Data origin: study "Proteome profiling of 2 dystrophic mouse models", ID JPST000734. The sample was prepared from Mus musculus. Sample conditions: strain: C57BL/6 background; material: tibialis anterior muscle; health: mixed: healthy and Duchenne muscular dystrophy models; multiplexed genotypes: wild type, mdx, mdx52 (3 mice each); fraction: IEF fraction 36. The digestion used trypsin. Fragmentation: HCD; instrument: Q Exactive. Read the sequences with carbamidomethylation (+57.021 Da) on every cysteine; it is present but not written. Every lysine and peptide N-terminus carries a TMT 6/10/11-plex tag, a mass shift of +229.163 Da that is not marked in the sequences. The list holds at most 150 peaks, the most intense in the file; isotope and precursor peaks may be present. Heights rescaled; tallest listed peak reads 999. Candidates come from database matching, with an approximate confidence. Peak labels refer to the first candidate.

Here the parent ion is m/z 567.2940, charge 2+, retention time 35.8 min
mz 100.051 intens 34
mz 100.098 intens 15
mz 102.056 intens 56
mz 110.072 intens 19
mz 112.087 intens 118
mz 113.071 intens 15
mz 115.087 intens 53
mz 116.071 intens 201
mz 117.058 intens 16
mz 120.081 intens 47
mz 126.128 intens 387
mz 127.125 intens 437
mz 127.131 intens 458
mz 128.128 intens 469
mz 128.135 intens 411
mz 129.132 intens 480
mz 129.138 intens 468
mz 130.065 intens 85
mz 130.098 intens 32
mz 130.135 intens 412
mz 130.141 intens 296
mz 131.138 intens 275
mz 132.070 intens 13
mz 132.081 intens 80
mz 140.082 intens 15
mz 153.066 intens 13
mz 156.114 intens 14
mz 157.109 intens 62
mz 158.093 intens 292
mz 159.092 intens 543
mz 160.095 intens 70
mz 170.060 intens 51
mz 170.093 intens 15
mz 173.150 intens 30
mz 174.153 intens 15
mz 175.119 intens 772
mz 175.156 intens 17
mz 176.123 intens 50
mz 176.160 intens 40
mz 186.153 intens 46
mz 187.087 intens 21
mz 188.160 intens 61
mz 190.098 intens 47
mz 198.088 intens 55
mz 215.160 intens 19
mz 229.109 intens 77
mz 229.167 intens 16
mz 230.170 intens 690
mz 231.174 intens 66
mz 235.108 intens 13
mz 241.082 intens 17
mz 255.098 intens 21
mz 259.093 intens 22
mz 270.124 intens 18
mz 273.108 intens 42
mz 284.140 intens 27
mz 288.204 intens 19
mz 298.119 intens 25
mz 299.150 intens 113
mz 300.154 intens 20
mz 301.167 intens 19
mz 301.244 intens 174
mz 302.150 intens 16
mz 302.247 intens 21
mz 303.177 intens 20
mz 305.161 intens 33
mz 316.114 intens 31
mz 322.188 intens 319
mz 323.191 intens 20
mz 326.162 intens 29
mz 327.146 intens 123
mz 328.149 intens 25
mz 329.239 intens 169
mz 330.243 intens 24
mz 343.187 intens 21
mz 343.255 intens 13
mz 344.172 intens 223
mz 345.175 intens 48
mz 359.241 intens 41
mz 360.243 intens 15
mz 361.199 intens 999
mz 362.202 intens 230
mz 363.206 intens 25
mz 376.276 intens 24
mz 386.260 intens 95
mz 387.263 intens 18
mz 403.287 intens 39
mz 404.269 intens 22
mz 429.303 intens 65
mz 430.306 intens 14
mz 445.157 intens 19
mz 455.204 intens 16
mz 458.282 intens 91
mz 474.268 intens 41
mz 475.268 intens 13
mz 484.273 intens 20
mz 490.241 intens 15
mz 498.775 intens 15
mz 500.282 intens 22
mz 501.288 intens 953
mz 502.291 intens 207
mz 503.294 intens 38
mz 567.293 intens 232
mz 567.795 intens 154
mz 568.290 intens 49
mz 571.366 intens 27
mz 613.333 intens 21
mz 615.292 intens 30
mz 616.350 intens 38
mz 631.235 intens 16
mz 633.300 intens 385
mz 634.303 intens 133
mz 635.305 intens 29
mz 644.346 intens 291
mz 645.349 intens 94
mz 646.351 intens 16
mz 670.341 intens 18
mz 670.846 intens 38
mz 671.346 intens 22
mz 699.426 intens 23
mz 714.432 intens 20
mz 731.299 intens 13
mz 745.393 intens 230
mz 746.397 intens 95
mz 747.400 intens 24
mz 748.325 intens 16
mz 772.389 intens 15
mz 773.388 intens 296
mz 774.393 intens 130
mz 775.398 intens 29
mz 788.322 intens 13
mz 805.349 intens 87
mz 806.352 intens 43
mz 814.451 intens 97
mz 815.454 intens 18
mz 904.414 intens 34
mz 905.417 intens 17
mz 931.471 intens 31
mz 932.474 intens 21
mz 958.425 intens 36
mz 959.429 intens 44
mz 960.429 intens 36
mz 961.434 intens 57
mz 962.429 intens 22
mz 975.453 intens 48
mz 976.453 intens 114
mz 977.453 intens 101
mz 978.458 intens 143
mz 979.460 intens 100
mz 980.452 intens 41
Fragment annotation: 175.119: y1; 361.199: y2; 490.241: y3; 633.300: y4; 748.325: y5; 805.349: y6; 329.239: b1; 386.260: b2; 501.288: b3; 644.346: b4; 773.388: b5; 157.109: y1-H2O; 158.093: y1-NH3; 343.187: y2-H2O; 344.172: y2-NH3; 615.292: y4-H2O; 731.299: y5-NH3; 788.322: y6-NH3; 301.244: a1; 616.350: a4; 745.393: a5; 567.293: prec++; 241.082: internal DE(+14.02)-H2O; 255.098: internal E(+14.02)E-H2O; 259.093: internal DE(+14.02); 273.108: internal E(+14.02)E; 316.114: internal GDE(+14.02); 445.157: internal GDE(+14.02)E; 102.056: imm(E); 112.087: imm(R-NH3); 159.092: imm(W); 230.170: whole tag; 126.128: reporter; 127.125: reporter; 127.131: reporter; 128.128: reporter; 128.135: reporter; 129.132: reporter; 129.138: reporter; 130.135: reporter; 130.141: reporter; 131.138: reporter; 160.095: imm(W) 13C; 176.123: y1 13C; 231.174: whole tag 13C; 302.247: a1 13C; 330.243: b1 13C; 345.175: y2-NH3 13C; 362.202: y2 13C; 363.206: y2 13C2; 387.263: b2 13C; 502.291: b3 13C; 503.294: b3 13C2; 567.795: prec++ 13C; 634.303: y4 13C; 635.305: y4 13C2; 645.349: b4 13C; 646.351: b4 13C2; 746.397: a5 13C; 747.400: a5 13C2; 774.393: b5 13C; 775.398: b5 13C2; 806.352: y6 13C
Candidates: {"VGDE(+14.02)EWR": 0.90}
Chemical formula: C47[13C]4H77N12[15N]O16; Calculated monoisotopic mass: 1132.5716 Da; Intensity explained: 77%; Bonds covered: 6 of 6; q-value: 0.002; Protein's organism: Mus musculus; Neutral mass: 1132.573 Da